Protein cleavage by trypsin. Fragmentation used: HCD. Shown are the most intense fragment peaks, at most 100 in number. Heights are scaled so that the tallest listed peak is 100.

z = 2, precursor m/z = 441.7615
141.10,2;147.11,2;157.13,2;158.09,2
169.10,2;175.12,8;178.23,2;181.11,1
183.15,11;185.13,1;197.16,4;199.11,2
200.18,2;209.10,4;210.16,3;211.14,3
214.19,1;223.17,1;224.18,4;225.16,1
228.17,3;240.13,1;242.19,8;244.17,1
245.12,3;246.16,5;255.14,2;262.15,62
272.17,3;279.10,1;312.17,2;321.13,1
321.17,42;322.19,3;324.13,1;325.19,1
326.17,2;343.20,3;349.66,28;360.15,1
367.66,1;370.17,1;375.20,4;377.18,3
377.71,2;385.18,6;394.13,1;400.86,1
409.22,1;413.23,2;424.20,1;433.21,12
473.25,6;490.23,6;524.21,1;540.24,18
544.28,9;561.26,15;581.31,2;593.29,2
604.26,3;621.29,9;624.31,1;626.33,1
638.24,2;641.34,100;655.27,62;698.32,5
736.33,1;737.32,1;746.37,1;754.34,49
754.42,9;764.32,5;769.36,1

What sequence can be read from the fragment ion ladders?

The neutral mass is 881.508 Da for the 2+ precursor at m/z 441.7615.

y ladder, starting at 19.018 for water plus a proton, read from the C-terminus:
y1 175.12: +156.10 = R
y2 272.17: +97.05 = P
y4 473.25: +201.08 = a mass that would fit N + S
y5 544.28: +71.03 = A
y6 641.34: +97.06 = P
y7 754.42: +113.08 = L/I
Gap between the last y ion and the whole peptide (MH+): 128.10 = K

These singly charged ions give only part of the sequence: KLPA[gap 201.08]PR. Leu and Ile weigh the same, so both are written L.

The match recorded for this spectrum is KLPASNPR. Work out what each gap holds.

The gap of 201.08 is SN, calculated 201.075.
The peptide's calculated mass is 881.508 Da.

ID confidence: 99%
Peaks accounted for: 641.34 y6 | 321.17 y6++ | 544.28 y5 | 754.42 y7 | 175.12 y1 | 242.19 b2 | 473.25 y4 | 224.18 b2-H2O | 272.17 y2 | 377.71 y7++ | 158.09 y1-NH3 | 255.14 y2-NH3 | 312.17 y6-H2O++ | 370.17 int. PASN | 624.31 y6-NH3 | 225.16 b2-NH3 | 214.19 a2